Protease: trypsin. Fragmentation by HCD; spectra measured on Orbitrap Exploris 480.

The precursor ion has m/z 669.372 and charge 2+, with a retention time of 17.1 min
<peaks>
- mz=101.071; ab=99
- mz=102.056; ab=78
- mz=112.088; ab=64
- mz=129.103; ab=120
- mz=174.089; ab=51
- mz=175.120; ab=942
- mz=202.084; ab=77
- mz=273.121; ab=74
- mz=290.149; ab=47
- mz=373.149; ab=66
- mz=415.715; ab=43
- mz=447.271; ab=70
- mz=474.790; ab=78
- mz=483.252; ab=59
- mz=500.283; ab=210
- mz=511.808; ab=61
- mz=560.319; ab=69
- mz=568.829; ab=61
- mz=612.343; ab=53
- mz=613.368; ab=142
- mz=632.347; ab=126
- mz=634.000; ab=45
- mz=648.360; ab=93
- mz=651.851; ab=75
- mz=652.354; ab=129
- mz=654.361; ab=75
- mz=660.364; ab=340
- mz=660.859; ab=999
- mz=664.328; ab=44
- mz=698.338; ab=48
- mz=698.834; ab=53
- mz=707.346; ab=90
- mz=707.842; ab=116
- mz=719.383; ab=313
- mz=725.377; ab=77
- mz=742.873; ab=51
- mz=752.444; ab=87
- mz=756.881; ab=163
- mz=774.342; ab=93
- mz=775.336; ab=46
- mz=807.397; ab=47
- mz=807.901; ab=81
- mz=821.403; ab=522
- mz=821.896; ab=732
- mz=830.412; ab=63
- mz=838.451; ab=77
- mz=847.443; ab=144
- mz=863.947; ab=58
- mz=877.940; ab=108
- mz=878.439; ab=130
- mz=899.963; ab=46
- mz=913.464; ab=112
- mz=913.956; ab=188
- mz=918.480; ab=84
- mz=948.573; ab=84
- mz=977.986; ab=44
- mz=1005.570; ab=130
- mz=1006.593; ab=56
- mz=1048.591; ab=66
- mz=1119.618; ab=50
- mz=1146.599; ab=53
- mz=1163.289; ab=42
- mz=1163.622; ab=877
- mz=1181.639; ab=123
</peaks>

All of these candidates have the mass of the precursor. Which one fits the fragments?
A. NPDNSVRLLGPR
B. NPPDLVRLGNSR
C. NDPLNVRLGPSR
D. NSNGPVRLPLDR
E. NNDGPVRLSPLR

The answer is D, NSNGPVRLPLDR. b and y ions matched: 3 for A, 3 for B, 3 for C, 13 for D and 3 for E.

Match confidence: 0.99
Assignments: 175.120 (y1) | 290.149 (y2) | 500.283 (y4) | 613.368 (y5) | 511.808 (y9++) | 568.829 (y10++) | 612.343 (y11++) | 202.084 (b2) | 373.149 (b4) | 725.377 (b7) | 838.451 (b8) | 1048.591 (b10) | 1163.622 (b11) | 273.121 (y2-NH3) | 483.252 (y4-NH3) | 752.444 (y6-NH3) | 948.573 (y8-NH3) | 474.790 (y8-NH3++) | 1005.570 (y9-NH3) | 1119.618 (y10-NH3) | 560.319 (y10-NH3++) | 707.346 (b7-H2O) | 918.480 (b9-NH3) | 1146.599 (b11-NH3) | 174.089 (a2) | 660.364 (p-H2O++) | 660.859 (p-NH3++) | 112.088 (imm R-NH3)
Likely interfering peptide: NGRTETDGRPELSVEIAQSGQSGRK (4+), giving 447.271 (y4) | 632.347 (y6) | 719.383 (y7) | 774.342 (b7) | 847.443 (y8)